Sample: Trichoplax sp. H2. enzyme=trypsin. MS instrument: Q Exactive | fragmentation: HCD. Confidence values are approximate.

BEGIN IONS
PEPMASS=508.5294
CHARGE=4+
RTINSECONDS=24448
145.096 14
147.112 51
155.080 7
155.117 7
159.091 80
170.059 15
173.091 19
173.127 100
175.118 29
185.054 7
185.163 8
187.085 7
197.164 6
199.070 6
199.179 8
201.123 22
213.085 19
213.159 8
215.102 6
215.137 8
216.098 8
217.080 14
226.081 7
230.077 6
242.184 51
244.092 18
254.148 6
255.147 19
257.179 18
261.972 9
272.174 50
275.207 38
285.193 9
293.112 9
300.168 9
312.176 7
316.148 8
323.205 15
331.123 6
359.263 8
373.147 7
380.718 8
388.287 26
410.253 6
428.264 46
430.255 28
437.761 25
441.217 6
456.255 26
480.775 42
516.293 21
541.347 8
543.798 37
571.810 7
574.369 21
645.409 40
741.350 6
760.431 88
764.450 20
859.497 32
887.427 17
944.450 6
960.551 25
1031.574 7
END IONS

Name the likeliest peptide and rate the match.
IKWITDNEATVDAWLKK
Match confidence: almost certain

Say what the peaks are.
  147.112 y1
  275.207 y2
  388.287 y3
  574.369 y4
  645.409 y5
  323.205 y5++
  760.431 y6
  380.718 y6++
  254.148 y6+++
  859.497 y7
  430.255 y7++
  960.551 y8
  480.775 y8++
  1031.574 y9
  516.293 y9++
  242.184 b2
  428.264 b3
  541.347 b4
  571.810 y10-H2O++
  410.253 b3-H2O
  145.096 internal-AT-CO
  155.080 internal-AT-H2O
  173.091 internal-AT
  173.127 internal-TV-CO
  199.070 internal-TD-H2O
  201.123 internal-TV
  215.102 internal-VD
  215.137 internal-IT
  216.098 internal-NE-CO
  217.080 internal-TD
  226.081 internal-NE-H2O
  230.077 internal-DN
  244.092 internal-NE
  272.174 internal-WI-CO
  300.168 internal-WI
  316.148 internal-TVD
  331.123 internal-TDN
  373.147 internal-DAW
  159.091 Imm-W

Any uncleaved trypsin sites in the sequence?
The chain stayed uncut after K2 and K16, which makes 2.

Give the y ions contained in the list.
y1, y2, y3, y4, y5, y6, y7, y8 and y9.